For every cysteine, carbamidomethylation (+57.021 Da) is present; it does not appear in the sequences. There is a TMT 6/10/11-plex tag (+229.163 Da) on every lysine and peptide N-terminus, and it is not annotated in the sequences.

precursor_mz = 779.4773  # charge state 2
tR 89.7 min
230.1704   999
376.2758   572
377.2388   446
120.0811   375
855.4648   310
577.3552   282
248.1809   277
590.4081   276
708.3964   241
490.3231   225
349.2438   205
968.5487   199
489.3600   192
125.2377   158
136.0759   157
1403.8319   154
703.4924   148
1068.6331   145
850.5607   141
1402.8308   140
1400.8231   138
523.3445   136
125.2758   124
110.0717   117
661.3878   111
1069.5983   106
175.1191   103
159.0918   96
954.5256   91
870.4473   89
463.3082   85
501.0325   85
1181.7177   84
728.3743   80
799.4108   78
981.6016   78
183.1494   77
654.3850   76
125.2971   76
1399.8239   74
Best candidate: FLSMFLTLK, 0.99
Mods: only the fixed ones
Explained intensity: 67%
Cleavages seen: 8 of 8
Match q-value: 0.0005
Precursor neutral mass: 1556.940 Da
Fragment annotation: imm. F at 120.0811; cleaved tag at 230.1704; a1 at 349.2438; y1 at 376.2758; b1 at 377.2388; y2 at 489.3600; b2 at 490.3231; b3 at 577.3552; y3 at 590.4081; y4 at 703.4924; b4 at 708.3964; y5 at 850.5607; b5 at 855.4648; b6 at 968.5487; y6 at 981.6016; y7 at 1068.6331; b7 at 1069.5983; y8 at 1181.7177

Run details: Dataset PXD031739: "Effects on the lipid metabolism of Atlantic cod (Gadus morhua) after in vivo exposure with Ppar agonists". The sample originates from Gadus morhua. Recorded for this sample: material: liver. Cleaved with trypsin. Spectra from Q Exactive, fragmentation method HCD.